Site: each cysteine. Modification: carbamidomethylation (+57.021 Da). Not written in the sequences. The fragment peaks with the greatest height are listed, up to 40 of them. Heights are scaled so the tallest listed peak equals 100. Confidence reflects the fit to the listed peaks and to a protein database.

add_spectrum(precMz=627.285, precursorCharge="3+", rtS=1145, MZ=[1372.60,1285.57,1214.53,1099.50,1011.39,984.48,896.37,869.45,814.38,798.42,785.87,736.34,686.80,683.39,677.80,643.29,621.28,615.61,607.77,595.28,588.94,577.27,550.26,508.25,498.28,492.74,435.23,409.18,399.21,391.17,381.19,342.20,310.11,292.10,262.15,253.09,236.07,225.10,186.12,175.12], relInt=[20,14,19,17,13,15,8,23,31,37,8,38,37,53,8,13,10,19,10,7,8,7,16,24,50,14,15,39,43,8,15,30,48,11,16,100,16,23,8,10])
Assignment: DHGVVSADDDADGKVHSR, 0.99
Modifications: none; Chemical formula: C75H118N26O31; Monoisotopic mass: 1878.8456 Da; Share of listed intensity explained: 96%; Cleavages seen: 16 of 17; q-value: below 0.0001; From protein: Catalase-peroxidase (katG, A5FD11); Residues: 215-232; Protein's organism: Flavobacterium johnsoniae; Stretches of unproven order: G13-K14
Fragment ions: 175.12 (y1) | 186.12 (int. GK) | 225.10 (a2) | 253.09 (b2) | 262.15 (y2) | 292.10 (b3-H2O) | 310.11 (b3) | 342.20 (y6(2+)) | 381.19 (a4) | 391.17 (b8(2+)) | 399.21 (y3) | 409.18 (b4) | 435.23 (y8(2+)) | 492.74 (y9(2+)) | 498.28 (y4) | 508.25 (b5) | 550.26 (y10(2+)) | 577.27 (b6-H2O) | 588.94 (y17(3+)) | 595.28 (b6) | 607.77 (y11(2+)) | 621.28 (prec-H2O(3+)) | 643.29 (y12(2+)) | 677.80 (y13-H2O(2+)) | 683.39 (y6) | 686.80 (y13(2+)) | 736.34 (y14(2+)) | 785.87 (y15(2+)) | 798.42 (y7) | 814.38 (y16(2+)) | 869.45 (y8) | 896.37 (b9) | 984.48 (y9) | 1011.39 (b10) | 1099.50 (y10) | 1214.53 (y11) | 1285.57 (y12) | 1372.60 (y13)

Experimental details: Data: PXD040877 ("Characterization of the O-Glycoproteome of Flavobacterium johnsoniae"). Sample organism: Flavobacterium johnsoniae UW101. The sample: strain: UW101; material: soluble fraction; extract: SDS-PAGE gel bands, trypsin digest. Protease: trypsin. The mass spectrometer was Orbitrap Fusion Lumos.